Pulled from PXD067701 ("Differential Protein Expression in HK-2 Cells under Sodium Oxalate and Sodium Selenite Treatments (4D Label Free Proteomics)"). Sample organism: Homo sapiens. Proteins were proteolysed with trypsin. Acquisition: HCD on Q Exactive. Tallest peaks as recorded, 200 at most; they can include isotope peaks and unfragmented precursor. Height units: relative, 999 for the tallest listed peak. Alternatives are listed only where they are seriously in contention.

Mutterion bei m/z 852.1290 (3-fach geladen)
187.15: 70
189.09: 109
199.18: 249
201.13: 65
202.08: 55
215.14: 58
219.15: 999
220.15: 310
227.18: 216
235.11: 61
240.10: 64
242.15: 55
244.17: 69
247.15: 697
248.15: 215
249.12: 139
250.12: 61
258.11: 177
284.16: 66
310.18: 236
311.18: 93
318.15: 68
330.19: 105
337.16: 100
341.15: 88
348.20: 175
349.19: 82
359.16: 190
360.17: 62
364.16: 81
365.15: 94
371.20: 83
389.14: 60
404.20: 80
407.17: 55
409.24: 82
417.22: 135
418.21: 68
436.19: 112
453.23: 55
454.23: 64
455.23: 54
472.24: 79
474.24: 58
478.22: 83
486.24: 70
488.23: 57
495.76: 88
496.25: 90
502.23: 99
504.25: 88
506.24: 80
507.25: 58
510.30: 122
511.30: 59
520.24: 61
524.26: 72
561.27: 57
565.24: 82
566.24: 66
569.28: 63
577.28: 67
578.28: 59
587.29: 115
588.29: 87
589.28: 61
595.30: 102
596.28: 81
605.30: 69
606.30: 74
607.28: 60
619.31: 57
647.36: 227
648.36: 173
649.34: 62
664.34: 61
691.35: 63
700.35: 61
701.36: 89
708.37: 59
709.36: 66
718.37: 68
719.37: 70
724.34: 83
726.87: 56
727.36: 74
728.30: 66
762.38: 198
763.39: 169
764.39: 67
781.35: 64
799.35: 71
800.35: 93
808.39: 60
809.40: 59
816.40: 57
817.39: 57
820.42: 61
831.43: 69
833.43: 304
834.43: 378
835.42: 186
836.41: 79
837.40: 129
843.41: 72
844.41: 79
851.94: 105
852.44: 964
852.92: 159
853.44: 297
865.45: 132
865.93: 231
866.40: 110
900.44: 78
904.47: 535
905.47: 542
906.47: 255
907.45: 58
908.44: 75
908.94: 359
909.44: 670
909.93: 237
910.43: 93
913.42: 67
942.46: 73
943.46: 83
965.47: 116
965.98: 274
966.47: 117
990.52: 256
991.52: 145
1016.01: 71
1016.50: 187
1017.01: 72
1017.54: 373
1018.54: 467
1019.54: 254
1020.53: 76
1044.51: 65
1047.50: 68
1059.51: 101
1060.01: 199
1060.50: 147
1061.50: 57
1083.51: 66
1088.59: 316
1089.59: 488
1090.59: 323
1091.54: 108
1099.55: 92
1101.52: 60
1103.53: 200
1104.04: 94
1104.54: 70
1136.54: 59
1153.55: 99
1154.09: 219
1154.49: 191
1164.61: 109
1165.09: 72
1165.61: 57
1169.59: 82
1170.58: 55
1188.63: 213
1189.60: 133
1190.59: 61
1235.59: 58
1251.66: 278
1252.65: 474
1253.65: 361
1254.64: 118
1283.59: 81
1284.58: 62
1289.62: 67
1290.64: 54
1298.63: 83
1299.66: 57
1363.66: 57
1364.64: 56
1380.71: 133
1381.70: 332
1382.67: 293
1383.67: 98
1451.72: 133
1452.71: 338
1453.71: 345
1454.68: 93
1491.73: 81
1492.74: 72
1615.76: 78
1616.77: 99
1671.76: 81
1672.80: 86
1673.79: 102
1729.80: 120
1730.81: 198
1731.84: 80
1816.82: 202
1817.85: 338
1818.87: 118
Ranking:
#1 LIIQSSNGHITTTPTPTQFLC[+57.0215]PK	very likely
Modifications: carbamidomethylation on C21
Elemental formula: C113H184N30O35S
Calculated monoisotopic mass: 2553.3261 Da
Mass error: +15.3 ppm
Explained intensity: 6%
Backbone bonds with an ion: 6 of 22
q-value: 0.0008
From protein: Transcription factor Jun (JUN, P05412)
Residues: 79-101
Taxon: Homo sapiens
Measured neutral mass: 2553.365 Da
Interpreted peaks: 199.18 [a2+], 227.18 [b2+], 244.17 [y2+], 404.20 [y3+], 495.76 [y8++], 664.34 [y5+], 990.52 [y8+], 991.52 [y8+ isotope], 1099.55 [y20-NH3++], 1164.61 [y21++], 1188.63 [y10+]
Probably co-isolated: VFTSSTISGGYAEYALAADHTVYK (3+, m/z 851.10): 247.15 [b2+], 310.18 [y2+], 348.20 [b3+], 510.30 [y4+], 647.36 [y5+], 762.38 [y6+], 904.47 [y8+], 1088.59 [y10+]